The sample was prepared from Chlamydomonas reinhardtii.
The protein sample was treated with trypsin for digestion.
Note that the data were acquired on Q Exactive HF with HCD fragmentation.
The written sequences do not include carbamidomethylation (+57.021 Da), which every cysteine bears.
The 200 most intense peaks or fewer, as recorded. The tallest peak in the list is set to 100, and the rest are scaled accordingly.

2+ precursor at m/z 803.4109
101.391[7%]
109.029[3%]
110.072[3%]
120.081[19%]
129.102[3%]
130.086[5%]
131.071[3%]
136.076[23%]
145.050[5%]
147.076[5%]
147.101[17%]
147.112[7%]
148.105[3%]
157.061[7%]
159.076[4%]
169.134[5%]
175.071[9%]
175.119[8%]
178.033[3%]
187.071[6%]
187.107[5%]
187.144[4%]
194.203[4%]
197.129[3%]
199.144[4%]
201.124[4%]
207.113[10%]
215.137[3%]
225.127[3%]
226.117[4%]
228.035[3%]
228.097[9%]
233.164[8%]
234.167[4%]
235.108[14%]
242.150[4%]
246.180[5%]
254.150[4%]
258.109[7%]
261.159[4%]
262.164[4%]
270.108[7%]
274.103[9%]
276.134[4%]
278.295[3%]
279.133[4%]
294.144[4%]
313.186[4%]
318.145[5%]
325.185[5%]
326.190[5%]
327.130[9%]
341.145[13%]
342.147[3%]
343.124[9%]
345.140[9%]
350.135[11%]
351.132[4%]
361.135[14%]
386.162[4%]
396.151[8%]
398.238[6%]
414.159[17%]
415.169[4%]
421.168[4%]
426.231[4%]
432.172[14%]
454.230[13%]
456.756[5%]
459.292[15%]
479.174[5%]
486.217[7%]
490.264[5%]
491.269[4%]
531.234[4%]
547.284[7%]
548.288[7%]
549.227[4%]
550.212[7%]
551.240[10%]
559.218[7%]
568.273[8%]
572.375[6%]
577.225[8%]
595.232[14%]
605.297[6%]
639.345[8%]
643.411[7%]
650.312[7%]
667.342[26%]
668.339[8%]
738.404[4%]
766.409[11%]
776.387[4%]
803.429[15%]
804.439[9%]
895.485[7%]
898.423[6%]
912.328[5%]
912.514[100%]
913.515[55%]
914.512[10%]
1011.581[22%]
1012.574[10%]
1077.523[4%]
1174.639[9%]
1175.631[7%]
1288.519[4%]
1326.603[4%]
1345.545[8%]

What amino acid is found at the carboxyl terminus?
It is lysine (K).

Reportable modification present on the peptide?
No, there is none to report.

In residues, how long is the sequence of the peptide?
The peptide is 16 residues long.

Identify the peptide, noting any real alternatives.
  SSADAYVPGDAINVVK: 0.99

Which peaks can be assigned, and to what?
912.514 -> y9 | 913.515 -> y9 M+1 | 136.076 -> Imm-Y | 1011.581 -> y10 | 414.159 -> b5-18 | 459.292 -> y4 | 235.108 -> int(AY) | 361.135 -> b4 | 432.172 -> b5 | 595.232 -> b6 | 454.230 -> int(PGDAI) | 341.145 -> int(PGDA) | 350.135 -> int(DAY) | 914.512 -> y9 M+2 | 207.113 -> int(AY-28) | 343.124 -> b4-18 | 1174.639 -> y11 | 345.140 -> int(SADA) | 228.097 -> b3-18 | 175.071 -> b2 | 274.103 -> int(SAD) | 577.225 -> b6-18 | 568.273 -> int(PGDAIN) | 157.061 -> b2-18 | 270.108 -> int(PGD) | 258.109 -> int(ADA) | 147.112 -> y1 | 643.411 -> y6 | 895.485 -> y9-17 | 187.071 -> int(AD) | 572.375 -> y5 | 398.238 -> int(AINV) | 130.086 -> y1-17 | 147.076 -> a2 | 246.180 -> y2 | 169.134 -> int(VP-28) | 456.756 -> y9^2 | 313.186 -> int(NVV) | 199.144 -> int(VV) | 421.168 -> int(ADAY) | 254.150 -> int(VPG) | 159.076 -> int(SA) | 342.147 -> int(PGDA) M+1 | 129.102 -> y1-18 | 197.129 -> int(VP)

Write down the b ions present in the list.
b2, b4, b5 and b6.

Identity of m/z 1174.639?
For m/z 1174.639, the assignment is y11: the last 11 residues (YVPGDAINVVK), charge 1+.